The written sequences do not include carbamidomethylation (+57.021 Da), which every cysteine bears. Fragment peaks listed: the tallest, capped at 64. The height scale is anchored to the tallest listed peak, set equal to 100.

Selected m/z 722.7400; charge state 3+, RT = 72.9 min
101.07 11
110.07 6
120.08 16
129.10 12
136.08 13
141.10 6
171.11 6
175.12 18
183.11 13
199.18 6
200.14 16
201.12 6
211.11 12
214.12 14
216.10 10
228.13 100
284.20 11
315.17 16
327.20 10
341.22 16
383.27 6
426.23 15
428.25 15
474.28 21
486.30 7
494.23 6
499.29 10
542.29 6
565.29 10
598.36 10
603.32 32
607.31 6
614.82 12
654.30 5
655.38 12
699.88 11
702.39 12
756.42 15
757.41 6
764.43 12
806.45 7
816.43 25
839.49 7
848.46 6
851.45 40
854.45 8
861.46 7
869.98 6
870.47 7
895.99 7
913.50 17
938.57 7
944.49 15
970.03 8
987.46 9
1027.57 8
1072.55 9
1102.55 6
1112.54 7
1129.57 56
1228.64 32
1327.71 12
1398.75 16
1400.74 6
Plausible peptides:
- INISQVIAVVGQQN(deam)VEGKRI (confidence 85%)
- INISQVIAVVGQQ(deam)NVEGKRI (confidence 5%)
Modifications: deamidation on N14; Elemental formula: C94H164N28O30; Monoisotopic mass: 2165.2168 Da; Precursor error: -8.6 ppm; Cleavages seen: 11 of 19; Source protein: DNA-directed RNA polymerase II subunit RPB1 (POLR2A, P24928); Organism: Homo sapiens; Measured neutral mass: 2165.198 Da
Fragment matches (top candidate):
101.07 11 ?
110.07 6 ?
120.08 16 ?
129.10 12 ?
136.08 13 ?
141.10 6 ?
171.11 6 ?
175.12 18 ?
183.11 13 ?
199.18 6 ?
200.14 16 a2
201.12 6 ?
211.11 12 b2-NH3
214.12 14 ?
216.10 10 ?
228.13 100 b2
284.20 11 ?
315.17 16 ?
327.20 10 ?
341.22 16 b3
383.27 6 ?
426.23 15 ?
428.25 15 b4
474.28 21 ?
486.30 7 ?
494.23 6 ?
499.29 10 ?
542.29 6 ?
565.29 10 y10++
598.36 10 ?
603.32 32 ?
607.31 6 ?
614.82 12 y11++
654.30 5 ?
655.38 12 b6
699.88 11 y13++
702.39 12 ?
756.42 15 y14++
757.41 6 ?
764.43 12 ?
806.45 7 ?
816.43 25 y7
839.49 7 b8
848.46 6 ?
851.45 40 ?
854.45 8 ?
861.46 7 y16-NH3++
869.98 6 y16++
870.47 7 ?
895.99 7 ?
913.50 17 y17++
938.57 7 b9
944.49 15 y8
970.03 8 y18++
987.46 9 ?
1027.57 8 ?
1072.55 9 y9
1102.55 6 ?
1112.54 7 y10-NH3
1129.57 56 y10
1228.64 32 y11
1327.71 12 y12
1398.75 16 y13
1400.74 6 ?

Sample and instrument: The sample analysed here came from Homo sapiens. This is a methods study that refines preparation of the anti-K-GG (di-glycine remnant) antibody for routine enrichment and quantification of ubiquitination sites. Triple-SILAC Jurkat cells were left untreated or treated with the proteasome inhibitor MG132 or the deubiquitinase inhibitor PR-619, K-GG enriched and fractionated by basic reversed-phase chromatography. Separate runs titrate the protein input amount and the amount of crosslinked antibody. Recorded for this sample: extract: K-GG peptide immunoprecipitation; dose: 5 mg protein input. Ion dissociation was performed by HCD.